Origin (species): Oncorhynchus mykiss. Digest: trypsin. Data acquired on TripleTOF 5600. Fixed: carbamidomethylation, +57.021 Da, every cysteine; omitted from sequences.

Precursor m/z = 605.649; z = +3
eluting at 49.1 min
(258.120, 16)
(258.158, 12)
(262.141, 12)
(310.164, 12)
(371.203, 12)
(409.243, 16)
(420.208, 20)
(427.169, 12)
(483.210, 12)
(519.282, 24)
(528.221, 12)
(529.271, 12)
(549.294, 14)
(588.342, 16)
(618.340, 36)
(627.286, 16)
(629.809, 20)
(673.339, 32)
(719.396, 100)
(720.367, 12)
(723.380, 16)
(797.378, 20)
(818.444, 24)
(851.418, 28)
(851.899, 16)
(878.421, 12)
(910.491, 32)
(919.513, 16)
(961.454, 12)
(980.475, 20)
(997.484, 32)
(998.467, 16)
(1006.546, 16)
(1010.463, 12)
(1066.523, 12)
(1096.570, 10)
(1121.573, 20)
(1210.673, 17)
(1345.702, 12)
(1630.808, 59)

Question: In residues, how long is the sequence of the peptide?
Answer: It contains 17 residues.

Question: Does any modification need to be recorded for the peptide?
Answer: The answer is no.

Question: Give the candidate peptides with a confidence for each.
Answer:
1. LAWVSHDSTVTVVDGTK [0.99]

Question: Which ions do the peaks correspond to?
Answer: 371.203 b3 | 420.208 y4 | 519.282 y5 | 618.340 y6 | 629.809 y12 2+ | 673.339 y13 2+ | 719.396 y7 | 851.418 y16 2+ | 878.421 b8-H2O | 919.513 y9 | 997.484 b9 | 1006.546 y10 | 1121.573 y11 | 1630.808 y15